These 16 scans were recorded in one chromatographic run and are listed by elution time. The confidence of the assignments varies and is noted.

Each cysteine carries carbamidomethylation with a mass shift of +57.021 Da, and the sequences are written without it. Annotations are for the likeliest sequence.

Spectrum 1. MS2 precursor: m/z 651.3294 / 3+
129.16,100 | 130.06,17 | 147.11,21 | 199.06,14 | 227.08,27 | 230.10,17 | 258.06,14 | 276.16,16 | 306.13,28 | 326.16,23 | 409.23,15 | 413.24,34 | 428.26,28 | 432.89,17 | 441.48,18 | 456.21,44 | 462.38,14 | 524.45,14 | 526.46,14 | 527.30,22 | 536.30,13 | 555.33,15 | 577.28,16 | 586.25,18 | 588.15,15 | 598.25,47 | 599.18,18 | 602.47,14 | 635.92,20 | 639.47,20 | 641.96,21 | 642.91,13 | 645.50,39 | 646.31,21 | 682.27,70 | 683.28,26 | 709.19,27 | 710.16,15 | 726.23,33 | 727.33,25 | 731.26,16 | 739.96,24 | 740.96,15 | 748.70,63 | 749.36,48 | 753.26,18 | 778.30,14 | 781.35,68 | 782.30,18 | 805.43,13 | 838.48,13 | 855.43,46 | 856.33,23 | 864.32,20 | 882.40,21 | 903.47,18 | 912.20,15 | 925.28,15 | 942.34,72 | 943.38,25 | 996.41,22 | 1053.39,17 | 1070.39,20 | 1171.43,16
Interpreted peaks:
y1 +K 147.11
y2 +E 276.16
y3 +H 413.24
y5 +GQ 598.25
y6 +Q 726.23
y7 +E 855.43
y8 +S 942.34
y9 +Q 1070.39
y10 +T 1171.43
y10++ 586.25
y11++ +V 635.92
y13++ +PE 748.70
b4 456.21
b6 +PE 682.27
b7 +V 781.35
b8 +T 882.40
y2-H2O 258.06
y8-NH3 925.28
y9-NH3 1053.39
y13-H2O++ 739.96
b8-H2O++ 432.89
y7++ or a4 428.26
b16++ or y16-H2O++ 903.47
precursor-H2O+++ 645.50
y5 M+1 599.18
b6 M+1 683.28
b7 M+1 782.30
y7 M+1 856.33
y8 M+1 943.38
Proposed peptide: KLDVPEVTQSEQGQHEK (0.99)
Error: +0.9 ppm | Bond coverage: 11 of 16 | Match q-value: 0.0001

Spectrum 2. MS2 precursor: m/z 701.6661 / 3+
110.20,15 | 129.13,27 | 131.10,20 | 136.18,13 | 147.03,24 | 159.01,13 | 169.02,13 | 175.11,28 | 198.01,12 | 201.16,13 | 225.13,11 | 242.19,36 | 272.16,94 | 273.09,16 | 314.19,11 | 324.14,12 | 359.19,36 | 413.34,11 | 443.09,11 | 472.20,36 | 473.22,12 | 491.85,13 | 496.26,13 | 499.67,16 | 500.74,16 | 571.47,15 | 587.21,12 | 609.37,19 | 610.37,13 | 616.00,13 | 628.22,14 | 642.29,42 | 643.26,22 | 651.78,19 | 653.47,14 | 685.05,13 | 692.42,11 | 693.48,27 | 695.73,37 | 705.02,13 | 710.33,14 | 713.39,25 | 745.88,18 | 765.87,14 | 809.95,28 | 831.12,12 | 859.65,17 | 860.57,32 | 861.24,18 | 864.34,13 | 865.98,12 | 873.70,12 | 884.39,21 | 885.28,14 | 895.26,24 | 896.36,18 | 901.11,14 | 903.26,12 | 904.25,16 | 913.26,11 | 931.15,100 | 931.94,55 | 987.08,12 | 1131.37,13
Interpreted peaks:
y1 +R 175.11
y2 +P 272.16
y3 +S 359.19
y4 +L 472.20
y6 +GI 642.29
y7 +A 713.39
y9 +GN 884.39
y12++ +SNS 587.21
y18++ 831.12
b4 443.09
b7 +GGA 628.22
b11-H2O++ 500.74
y4 M+1 473.22
y6 M+1 643.26
y9 M+1 885.28
Proposed peptide: AYAHGGASDTSNSGNAGILSPR (0.90)
Error: -0.6 ppm | Bond coverage: 10 of 21 | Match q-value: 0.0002

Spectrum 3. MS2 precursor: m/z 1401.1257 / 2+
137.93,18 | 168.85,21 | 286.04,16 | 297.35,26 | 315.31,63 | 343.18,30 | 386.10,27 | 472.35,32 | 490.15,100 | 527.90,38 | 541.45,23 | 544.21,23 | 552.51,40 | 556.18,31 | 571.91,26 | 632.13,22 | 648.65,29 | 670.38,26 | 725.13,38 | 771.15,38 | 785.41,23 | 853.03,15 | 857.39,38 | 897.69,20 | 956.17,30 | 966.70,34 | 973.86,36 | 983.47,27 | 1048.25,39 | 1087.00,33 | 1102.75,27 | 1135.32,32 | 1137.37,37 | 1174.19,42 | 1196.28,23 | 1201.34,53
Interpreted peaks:
y3 +PAK 315.31
y4 +A 386.10
y8 670.38
y27++ 1201.34
b26++ 1137.37
y9 or b10 785.41
y21++ or b22++ 973.86
Proposed peptide: AAAADAAGDAADNGTSKDGEDAADAAAAAPAK (0.60); alternatively another sequence or form (0.40)

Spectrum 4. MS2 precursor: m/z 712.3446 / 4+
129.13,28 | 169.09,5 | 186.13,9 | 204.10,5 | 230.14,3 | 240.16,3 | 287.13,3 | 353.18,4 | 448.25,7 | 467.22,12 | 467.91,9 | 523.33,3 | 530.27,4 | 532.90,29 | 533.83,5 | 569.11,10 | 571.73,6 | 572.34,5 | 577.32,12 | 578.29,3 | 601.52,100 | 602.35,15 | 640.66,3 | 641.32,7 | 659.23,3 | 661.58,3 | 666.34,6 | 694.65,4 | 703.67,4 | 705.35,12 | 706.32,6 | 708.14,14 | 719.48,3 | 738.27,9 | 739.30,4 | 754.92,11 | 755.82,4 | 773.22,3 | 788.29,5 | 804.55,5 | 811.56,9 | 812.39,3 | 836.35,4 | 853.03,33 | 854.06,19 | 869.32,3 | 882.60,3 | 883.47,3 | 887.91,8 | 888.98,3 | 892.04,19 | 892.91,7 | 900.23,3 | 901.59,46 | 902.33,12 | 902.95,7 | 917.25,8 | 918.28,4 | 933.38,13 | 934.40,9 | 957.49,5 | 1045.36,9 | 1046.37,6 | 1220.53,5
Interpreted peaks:
y4 448.25
y5 +E 577.32
y6 +K 705.35
y6++ 353.18
y7 +M 836.35
y8 +P 933.38
y8++ 467.22
y9++ +M 532.90
y13++ 754.92
y14++ +V 804.55
y15++ +P 853.03
y15+++ 569.11
y16++ +P 901.59
y16+++ 601.52
y21+++ 811.56
y23+++ +TK 887.91
b2 +AN 186.13
b3 +T 287.13
b5 +KD 530.27
b6 +E 659.23
b7 +E 788.29
b8 +E 917.25
b9 +K 1045.36
b10++ +P 571.73
b13++ +PVV 719.48
b16++ +ETD 892.04
b17++ +M 957.49
b2-NH3 169.09
b8-NH3 900.23
precursor-H2O++++ 708.14
y5 M+1 578.29
y6 M+1 706.32
b8 M+1 918.28
y8 M+1 934.40
Proposed peptide: ANTKDEEEKPPVVETDMPMKESVSR (0.99)
Error: +0.7 ppm | Bond coverage: 18 of 24 | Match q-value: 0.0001

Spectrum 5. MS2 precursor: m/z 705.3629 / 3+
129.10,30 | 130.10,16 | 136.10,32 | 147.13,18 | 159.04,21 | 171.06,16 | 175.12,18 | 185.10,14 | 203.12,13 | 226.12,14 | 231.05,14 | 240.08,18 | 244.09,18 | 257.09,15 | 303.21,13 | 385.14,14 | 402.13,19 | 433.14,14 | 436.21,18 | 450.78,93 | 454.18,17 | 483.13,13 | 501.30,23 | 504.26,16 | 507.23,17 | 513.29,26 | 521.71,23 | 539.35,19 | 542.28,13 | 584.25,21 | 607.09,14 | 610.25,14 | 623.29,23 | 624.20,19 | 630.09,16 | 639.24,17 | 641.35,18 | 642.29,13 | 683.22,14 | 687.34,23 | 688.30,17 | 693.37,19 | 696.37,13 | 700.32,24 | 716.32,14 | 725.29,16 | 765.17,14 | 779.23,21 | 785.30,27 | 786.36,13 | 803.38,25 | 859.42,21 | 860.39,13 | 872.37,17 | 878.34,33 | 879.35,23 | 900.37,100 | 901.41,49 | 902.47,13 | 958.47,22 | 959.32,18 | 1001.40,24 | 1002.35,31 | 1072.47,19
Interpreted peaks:
y1 +K 147.13
y3++ +VA 159.04
y7 716.32
y8 +S 803.38
y9 +P 900.37
y9++ 450.78
y10 +T 1001.40
y10++ 501.30
y11 +A 1072.47
b2 +QQ 257.09
b5 +LTA 542.28
b6 +V 641.35
b10++ 521.71
y8-H2O 785.30
b2-NH3 240.08
b4-NH3 454.18
b6-H2O 623.29
y1-H2O or b2++ 129.10
y8-H2O M+1 786.36
y9 M+1 901.41
Proposed peptide: QQLTAVGTNEATPSAEQAVAK (0.99)
Error: +0.8 ppm | Bond coverage: 10 of 20 | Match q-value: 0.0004

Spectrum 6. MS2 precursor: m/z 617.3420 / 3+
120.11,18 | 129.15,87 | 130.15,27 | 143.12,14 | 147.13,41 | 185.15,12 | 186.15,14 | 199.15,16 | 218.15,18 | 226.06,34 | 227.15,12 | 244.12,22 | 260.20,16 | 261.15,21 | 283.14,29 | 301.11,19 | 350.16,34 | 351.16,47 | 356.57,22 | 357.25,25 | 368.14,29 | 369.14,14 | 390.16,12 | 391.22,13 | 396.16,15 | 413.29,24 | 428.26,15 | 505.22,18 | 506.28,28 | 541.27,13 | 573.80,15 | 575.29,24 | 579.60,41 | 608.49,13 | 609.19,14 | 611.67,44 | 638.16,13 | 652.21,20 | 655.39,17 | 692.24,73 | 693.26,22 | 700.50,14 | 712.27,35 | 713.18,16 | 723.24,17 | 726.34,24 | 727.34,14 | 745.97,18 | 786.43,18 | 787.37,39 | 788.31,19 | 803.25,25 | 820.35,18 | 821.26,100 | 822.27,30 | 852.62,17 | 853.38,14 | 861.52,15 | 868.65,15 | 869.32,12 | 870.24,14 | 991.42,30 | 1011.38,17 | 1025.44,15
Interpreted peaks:
y1 +K 147.13
y2 +N 261.15
y5 +SQV 575.29
y6 +H 712.27
y7++ +I 413.29
y9 +GE 1011.38
y9++ 506.28
y12++ +GQL 655.39
y16++ 861.52
b2 +KG 186.15
b4 +EL 428.26
b5 +L 541.27
b7 +GQ 726.34
b10 +LGE 1025.44
b14++ 745.97
y1-H2O 129.15
y2-NH3 244.12
b16++ or y16-H2O++ 852.62
precursor-H2O+++ 611.67
y6 M+1 713.18
b7 M+1 727.34
Proposed peptide: KGELLGQLGEIHSQVNK (0.99)
Error: -0.9 ppm | Bond coverage: 12 of 16 | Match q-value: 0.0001

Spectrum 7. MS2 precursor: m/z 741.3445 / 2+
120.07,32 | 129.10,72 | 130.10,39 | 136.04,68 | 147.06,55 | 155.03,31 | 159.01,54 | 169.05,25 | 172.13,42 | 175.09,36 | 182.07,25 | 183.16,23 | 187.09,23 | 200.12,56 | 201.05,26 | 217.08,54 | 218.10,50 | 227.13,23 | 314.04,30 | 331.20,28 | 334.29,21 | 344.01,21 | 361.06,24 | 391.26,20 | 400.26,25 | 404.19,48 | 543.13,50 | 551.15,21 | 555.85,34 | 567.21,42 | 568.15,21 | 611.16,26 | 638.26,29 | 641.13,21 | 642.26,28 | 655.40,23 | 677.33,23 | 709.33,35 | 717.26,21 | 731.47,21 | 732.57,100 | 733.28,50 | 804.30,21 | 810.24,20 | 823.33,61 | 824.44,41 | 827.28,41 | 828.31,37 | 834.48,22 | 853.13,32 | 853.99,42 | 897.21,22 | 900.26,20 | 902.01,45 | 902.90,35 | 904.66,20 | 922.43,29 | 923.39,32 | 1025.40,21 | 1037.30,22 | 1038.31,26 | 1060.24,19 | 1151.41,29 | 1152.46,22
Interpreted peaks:
y1 +K 147.06
y3 +WA 404.19
y4 +Y 567.21
y5 +A 638.26
y6 +A 709.33
y7 +N 823.33
y8 +V 922.43
y10 +ND 1151.41
y12++ +AM 677.33
b3 +QAM 331.20
y1-H2O 129.10
b2-H2O 182.07
b3-NH3 314.04
b5-NH3 543.13
b6-H2O 641.13
b6-NH3 642.26
a2 172.13
b2 or y2-H2O 200.12
precursor-H2O++ 732.57
precursor-NH3++ 733.28
immonium Y 136.04
immonium W 159.01
y4 M+1 568.15
y7 M+1 824.44
y10 M+1 1152.46
Proposed peptide: QAMNDVNAAYWAK (0.99)
Error: -1.7 ppm | Bond coverage: 9 of 12 | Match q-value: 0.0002

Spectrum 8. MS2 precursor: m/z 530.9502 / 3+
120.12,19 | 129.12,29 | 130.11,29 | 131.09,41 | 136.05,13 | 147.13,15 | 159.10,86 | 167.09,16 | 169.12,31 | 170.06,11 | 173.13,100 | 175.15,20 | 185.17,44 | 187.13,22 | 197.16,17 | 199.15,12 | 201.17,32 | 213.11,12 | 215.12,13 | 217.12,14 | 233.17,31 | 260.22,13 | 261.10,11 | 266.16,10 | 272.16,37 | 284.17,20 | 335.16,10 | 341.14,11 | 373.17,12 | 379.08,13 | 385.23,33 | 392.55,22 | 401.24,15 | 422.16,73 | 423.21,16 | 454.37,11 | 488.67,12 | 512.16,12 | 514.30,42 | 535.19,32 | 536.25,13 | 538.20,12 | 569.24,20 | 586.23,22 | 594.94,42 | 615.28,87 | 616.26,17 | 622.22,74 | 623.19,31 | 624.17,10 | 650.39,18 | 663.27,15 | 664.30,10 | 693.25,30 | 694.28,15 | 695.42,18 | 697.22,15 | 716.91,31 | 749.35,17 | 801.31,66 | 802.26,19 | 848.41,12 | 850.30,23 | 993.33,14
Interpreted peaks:
y1 +K 147.13
y2 +L 260.22
y3 +L 373.17
y3++ 187.13
y6 +TFQ 749.35
y7 +V 848.41
y8++ +K 488.67
y10++ +PD 594.94
y12++ +DE 716.91
b2 +SA 159.10
b6 615.28
b8++ +KV 422.16
y1-H2O 129.12
b4-H2O 385.23
a2 131.09
immonium F 120.12
b6 M+1 616.26
Proposed peptide: SADEPDKVTFQLLK (0.99)
Error: -0.8 ppm | Bond coverage: 8 of 13 | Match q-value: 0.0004

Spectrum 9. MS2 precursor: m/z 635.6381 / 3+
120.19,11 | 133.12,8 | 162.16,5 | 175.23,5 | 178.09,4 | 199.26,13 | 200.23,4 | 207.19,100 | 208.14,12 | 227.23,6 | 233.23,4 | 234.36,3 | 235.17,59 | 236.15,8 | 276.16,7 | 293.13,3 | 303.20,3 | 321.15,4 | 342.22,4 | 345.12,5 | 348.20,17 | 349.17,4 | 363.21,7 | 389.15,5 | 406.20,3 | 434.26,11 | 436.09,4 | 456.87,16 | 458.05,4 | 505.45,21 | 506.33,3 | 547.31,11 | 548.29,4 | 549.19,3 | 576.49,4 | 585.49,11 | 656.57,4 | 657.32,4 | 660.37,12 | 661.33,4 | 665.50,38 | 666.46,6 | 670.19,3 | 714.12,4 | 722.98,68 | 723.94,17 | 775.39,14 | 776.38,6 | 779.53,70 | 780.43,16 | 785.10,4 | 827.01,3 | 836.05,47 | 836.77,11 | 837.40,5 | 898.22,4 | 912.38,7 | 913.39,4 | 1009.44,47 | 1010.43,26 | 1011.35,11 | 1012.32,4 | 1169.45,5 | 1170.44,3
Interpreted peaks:
y1 +R 175.23
y2 +T 276.16
y3 +S 363.21
y4 +A 434.26
y5 +L 547.31
y6 +I 660.37
y7 +D 775.39
y8 +H 912.38
y8++ 456.87
y9 +P 1009.44
y9++ 505.45
y10 +C 1169.45
y10++ 585.49
y11++ +C 665.50
y12++ +D 722.98
y13++ +L 779.53
y14++ +L 836.05
b2 +SF 235.17
b3 +L 348.20
y3-H2O 345.12
a2 207.19
immonium F 120.19
y6 M+1 661.33
y7 M+1 776.38
y8 M+1 913.39
y9 M+1 1010.43
y10 M+1 1170.44
Proposed peptide: SFLLDCCPHDILASTR (0.99)
Error: +0.2 ppm | Bond coverage: 14 of 15 | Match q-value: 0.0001

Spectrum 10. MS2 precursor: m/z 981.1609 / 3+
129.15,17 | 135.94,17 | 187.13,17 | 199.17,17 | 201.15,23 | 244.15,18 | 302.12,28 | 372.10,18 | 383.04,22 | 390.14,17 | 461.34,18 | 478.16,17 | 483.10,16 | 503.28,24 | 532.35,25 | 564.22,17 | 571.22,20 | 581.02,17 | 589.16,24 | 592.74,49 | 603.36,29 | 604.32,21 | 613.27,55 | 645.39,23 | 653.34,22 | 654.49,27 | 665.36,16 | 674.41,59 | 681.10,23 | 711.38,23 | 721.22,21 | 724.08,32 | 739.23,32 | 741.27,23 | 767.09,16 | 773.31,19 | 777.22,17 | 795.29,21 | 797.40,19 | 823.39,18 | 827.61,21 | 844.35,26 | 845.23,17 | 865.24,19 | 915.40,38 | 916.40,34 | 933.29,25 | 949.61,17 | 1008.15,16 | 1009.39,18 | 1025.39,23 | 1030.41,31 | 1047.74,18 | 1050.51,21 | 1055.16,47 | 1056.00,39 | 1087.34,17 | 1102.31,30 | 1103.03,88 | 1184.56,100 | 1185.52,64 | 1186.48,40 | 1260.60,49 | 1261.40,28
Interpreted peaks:
y4 390.14
y5 +A 461.34
y6 +A 532.35
y7 +A 603.36
y8 +A 674.41
y9 +V 773.31
y10 +A 844.35
y11 +A 915.40
y13 +TA 1087.34
y14 +P 1184.56
y14++ 592.74
b2 +SI 201.15
b9 865.24
b10 +C 1025.39
y1-H2O 129.15
y4-H2O 372.10
b5-H2O 478.16
a7 653.34
y10 M+1 845.23
y14 M+1 1185.52
Proposed peptide: SITPPNALACPTTNSTMPTAAAVAAAAATAK (0.99)
Error: -2.6 ppm | Bond coverage: 13 of 30 | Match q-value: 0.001

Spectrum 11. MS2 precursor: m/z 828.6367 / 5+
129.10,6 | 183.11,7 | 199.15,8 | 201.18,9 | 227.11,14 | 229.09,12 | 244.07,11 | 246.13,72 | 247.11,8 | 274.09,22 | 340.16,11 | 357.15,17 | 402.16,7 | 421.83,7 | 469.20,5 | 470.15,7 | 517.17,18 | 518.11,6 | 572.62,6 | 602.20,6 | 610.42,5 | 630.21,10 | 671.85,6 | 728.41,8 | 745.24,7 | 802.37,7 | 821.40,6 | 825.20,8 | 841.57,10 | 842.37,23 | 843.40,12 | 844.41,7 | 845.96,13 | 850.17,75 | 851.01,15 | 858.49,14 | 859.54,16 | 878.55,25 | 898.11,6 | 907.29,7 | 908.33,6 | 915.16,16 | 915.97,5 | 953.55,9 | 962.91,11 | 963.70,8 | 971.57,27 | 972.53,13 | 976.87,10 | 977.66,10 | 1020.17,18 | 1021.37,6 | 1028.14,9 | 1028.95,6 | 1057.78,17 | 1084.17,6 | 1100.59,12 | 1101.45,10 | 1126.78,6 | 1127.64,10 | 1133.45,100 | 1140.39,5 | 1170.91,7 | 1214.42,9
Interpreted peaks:
y3++ +IIR 201.18
y6 +TNE 745.24
y7 +P 842.37
y7++ 421.83
y8 +E 971.57
y9 +E 1100.59
y10 +N 1214.42
y11++ +K 671.85
y14++ +LLL 841.57
y15++ +L 898.11
y19++ 1140.39
y22+++ +PEA 859.54
y26+++ 976.87
y27+++ +E 1020.17
y28+++ +L 1057.78
b2 +CI 274.09
b3 +Q 402.16
b4 +D 517.17
b5 +I 630.21
a2 246.13
y8-H2O or y25+++ 953.55
b4 M+1 518.11
y7 M+1 843.40
y8 M+1 972.53
y9 M+1 1101.45
Proposed peptide: CIQDILPELEAGSHPEALSHFLLLLKNEEPTNEIIR (0.99)
Error: +1.5 ppm | Bond coverage: 18 of 35 | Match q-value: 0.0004

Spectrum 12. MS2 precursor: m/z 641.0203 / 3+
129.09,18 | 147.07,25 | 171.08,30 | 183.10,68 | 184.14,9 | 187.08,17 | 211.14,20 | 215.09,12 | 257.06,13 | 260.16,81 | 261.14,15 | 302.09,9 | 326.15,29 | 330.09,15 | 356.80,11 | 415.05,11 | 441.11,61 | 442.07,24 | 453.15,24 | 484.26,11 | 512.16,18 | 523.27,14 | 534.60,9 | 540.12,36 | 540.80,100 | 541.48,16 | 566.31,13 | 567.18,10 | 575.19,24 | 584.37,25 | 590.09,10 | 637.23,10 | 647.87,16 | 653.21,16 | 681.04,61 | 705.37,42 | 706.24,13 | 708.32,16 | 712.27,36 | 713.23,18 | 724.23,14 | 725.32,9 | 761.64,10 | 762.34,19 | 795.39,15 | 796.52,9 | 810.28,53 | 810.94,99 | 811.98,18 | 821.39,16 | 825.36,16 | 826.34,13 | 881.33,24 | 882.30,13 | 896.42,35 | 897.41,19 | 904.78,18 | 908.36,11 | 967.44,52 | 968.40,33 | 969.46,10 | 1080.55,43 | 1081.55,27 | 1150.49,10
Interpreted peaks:
y1 +K 147.07
y2 +L 260.16
y5 +SLD 575.19
y6 +H 712.27
y6++ 356.80
y7 +I 825.36
y8 +A 896.42
y9 +A 967.44
y9++ 484.26
y10 +I 1080.55
y10++ 540.80
y12++ +DV 647.87
y13++ +D 705.37
y14++ +I 762.34
y15++ +P 810.94
b2 +LG 171.08
b3 +M 302.09
b5 +PI 512.16
b7-H2O 724.23
b14-H2O++ 708.32
y6 M+1 713.23
y8 M+1 897.41
y9 M+1 968.40
y10 M+1 1081.55
Proposed peptide: LGMPIDDVIAAIHSLDLK (0.99)
Error: +0.0 ppm | Bond coverage: 13 of 17 | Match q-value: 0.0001

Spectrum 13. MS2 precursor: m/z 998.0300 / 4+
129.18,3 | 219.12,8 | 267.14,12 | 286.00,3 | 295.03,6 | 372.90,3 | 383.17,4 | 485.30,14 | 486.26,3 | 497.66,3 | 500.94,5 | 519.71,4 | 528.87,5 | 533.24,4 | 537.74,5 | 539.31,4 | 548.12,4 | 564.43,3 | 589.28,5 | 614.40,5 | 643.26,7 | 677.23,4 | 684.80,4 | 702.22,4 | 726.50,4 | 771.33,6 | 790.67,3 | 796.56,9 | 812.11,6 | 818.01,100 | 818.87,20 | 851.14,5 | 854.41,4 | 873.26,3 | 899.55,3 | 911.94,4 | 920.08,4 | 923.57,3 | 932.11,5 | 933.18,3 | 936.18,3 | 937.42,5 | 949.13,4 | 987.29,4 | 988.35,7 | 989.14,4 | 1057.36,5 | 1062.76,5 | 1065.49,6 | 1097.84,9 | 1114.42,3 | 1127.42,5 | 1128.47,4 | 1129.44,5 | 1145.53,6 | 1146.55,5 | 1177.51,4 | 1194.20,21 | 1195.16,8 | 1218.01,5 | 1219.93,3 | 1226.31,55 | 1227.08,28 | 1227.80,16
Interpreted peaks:
y4 485.30
y7 +QLK 854.41
y19++ 1097.84
y21++ +PC 1226.31
y21+++ 818.01
b2 +YM 295.03
b5 +PGV 548.12
b6 +E 677.23
b8 +FL 937.42
b10 +GA 1065.49
y33-H2O+++ 1194.20
a2 267.14
y4 M+1 486.26
Proposed peptide: YMPGVEFLGATDSAVPCAM(ox)LLNLAQVLQEQLKPLKK (0.90)
Error: +0.8 ppm | Bond coverage: 9 of 35 | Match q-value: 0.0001

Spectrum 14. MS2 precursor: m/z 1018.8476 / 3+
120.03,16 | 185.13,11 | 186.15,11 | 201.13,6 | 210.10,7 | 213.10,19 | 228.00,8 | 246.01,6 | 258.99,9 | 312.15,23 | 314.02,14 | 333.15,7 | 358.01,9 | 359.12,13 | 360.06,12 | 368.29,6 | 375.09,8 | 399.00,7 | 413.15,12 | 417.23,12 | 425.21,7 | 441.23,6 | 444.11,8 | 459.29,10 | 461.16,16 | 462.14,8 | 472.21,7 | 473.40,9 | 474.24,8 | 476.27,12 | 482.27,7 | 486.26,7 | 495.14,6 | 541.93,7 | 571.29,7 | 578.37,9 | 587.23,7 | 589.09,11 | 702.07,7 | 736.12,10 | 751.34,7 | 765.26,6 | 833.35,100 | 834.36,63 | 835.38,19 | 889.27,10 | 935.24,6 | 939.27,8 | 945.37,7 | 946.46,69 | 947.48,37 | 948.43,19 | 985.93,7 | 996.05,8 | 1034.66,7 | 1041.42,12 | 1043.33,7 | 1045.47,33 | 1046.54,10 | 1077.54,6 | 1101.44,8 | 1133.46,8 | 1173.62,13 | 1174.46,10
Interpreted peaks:
y3 +SLR 375.09
y4 +T 476.27
y7 +PFL 833.35
y7++ 417.23
y8 +L 946.46
y9 +V 1045.47
y10 +Q 1173.62
y10++ 587.23
b2 +VL 213.10
b3 +V 312.15
b4 +L 425.21
y3-NH3 358.01
a2 185.13
immonium F 120.03
y7 M+1 834.36
y8 M+1 947.48
y9 M+1 1046.54
y10 M+1 1174.46
Proposed peptide: VLVLSSCQGMDTEEFGQQVLPFLTSLR (0.90)
Error: +0.3 ppm | Bond coverage: 9 of 26 | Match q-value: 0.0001

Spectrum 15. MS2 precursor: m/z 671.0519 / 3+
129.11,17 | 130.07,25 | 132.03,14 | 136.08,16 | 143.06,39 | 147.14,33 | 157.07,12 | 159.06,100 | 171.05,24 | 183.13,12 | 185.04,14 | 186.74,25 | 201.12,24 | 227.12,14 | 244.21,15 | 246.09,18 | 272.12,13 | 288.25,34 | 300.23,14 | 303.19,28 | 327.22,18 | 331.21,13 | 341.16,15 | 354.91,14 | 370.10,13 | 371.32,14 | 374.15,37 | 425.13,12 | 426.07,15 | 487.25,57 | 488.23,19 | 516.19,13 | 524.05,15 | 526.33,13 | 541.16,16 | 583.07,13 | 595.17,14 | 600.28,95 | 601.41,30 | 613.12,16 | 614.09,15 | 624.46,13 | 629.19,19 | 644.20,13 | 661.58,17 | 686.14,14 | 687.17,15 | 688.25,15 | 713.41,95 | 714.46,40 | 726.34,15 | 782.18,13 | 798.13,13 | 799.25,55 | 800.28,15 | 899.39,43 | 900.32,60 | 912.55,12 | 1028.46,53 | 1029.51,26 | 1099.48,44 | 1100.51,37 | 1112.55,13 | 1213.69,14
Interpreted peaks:
y1 +K 147.14
y2 +V 246.09
y3 +G 303.19
y4 +A 374.15
y5 +L 487.25
y5++ 244.21
y6 +I 600.28
y7 +L 713.41
y8 +W 899.39
y9 +E 1028.46
y10 +A 1099.48
b2 +AV 171.05
b4 +AQ 370.10
b7 +MAN 686.14
b8 +L 799.25
b11 +LAE 1112.55
y1-H2O 129.11
y1-NH3 130.07
a2 143.06
immonium W 159.06
y5 M+1 488.23
y6 M+1 601.41
y7 M+1 714.46
b8 M+1 800.28
y9 M+1 1029.51
y10 M+1 1100.51
Proposed peptide: AVAQMANLLAEWLILAGVK (0.99)
Error: +0.1 ppm | Bond coverage: 14 of 18 | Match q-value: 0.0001

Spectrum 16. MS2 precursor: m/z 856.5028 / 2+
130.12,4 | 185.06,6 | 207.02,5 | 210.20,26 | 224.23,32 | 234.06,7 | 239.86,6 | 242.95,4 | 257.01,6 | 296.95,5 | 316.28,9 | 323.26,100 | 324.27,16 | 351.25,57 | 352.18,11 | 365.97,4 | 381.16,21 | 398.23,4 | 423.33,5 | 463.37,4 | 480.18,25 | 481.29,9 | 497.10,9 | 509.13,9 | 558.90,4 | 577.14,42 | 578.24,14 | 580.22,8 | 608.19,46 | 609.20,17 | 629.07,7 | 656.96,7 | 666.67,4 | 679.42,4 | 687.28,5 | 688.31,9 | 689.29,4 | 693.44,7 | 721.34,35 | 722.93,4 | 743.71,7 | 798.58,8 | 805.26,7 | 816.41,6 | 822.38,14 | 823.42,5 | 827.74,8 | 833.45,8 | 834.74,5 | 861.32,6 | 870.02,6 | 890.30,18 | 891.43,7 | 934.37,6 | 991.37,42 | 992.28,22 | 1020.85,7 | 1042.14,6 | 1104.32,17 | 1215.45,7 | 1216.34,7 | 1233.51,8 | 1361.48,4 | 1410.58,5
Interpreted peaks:
y5 608.19
y6 +L 721.34
y7 +T 822.38
b8 890.30
b9 +T 991.37
b10 +L 1104.32
y7-NH3 805.26
y5 M+1 609.20
y7 M+1 823.42
b8 M+1 891.43
b9 M+1 992.28
Proposed peptide: SVSILVYKTLNTVFK (0.40); alternatively LGYFLALTGFRLKGR (0.20); alternatively another sequence or form (0.40)
More than one peptide fits the precursor and some of the fragments.

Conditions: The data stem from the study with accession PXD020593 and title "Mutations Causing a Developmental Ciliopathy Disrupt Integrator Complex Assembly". The study covers Drosophila melanogaster and Homo sapiens. Experimental condition: strain: S2. Proteolysis: trypsin. Which instrument? Orbitrap Fusion. Fragment masses are of low resolution, good to about 0.5 m/z.